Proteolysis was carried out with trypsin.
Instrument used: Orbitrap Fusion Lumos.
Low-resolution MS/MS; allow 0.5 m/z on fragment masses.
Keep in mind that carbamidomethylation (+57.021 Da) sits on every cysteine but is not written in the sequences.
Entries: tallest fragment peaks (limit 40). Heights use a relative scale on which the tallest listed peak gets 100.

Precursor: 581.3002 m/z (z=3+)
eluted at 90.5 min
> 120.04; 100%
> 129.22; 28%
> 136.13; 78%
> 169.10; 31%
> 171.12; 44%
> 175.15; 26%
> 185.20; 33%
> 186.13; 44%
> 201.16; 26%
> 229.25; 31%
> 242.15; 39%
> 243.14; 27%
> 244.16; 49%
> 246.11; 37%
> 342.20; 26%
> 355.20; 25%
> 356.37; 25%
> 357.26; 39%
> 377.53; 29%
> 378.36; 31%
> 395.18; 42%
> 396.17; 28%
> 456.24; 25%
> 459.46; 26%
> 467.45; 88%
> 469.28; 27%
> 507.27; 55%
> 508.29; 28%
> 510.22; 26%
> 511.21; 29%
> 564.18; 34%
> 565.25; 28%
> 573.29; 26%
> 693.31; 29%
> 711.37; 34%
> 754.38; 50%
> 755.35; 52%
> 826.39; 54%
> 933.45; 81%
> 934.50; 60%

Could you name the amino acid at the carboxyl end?
Arginine, written R.

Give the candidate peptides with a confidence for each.
- QIEILYVEPFDGYR (confidence 99%)

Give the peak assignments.
- 120.04: F immonium
- 136.13: Y immonium
- 175.15: y1
- 242.15: b2
- 395.18: y3
- 456.24: a4
- 510.22: y4
- 573.29: y9++
- 754.38: y6